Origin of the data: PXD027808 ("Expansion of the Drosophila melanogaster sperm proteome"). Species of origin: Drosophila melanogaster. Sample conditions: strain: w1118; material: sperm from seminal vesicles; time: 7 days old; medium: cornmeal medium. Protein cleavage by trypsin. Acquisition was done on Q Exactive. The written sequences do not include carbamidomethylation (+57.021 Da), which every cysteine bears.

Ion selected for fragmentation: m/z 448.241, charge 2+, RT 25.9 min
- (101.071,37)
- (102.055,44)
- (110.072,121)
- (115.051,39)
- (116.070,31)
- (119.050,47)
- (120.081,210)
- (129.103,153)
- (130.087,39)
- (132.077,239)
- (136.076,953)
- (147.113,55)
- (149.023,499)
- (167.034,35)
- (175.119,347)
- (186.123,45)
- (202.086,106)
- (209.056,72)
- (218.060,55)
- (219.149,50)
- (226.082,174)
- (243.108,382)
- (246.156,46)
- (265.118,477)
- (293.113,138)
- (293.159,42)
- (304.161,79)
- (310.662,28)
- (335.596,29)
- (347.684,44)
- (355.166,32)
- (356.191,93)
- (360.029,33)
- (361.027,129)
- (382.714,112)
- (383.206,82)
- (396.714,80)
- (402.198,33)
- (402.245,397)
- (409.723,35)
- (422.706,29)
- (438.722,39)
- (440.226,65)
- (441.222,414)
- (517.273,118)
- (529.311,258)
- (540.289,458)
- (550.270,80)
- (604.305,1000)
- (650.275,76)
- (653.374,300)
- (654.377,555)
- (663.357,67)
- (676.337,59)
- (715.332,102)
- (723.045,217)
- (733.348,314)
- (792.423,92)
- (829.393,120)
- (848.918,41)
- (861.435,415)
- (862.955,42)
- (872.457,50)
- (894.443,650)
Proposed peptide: NQLVHER 0.98
Chemical formula: C37H62N14O12 | Monoisotopic mass: 894.4672 Da | Share of listed intensity explained: 22% | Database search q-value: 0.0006 | Neutral mass: 894.467 Da | Order not shown by the fragments: N1-Q2
Peak assignments:
175.119	y1+
304.161	y2+
441.222	y3+
540.289	y4+
653.374	y5+
243.108	b2+
356.191	b3+
226.082	b2-NH3+
101.071	immonium Q
102.055	immonium E
110.072	immonium H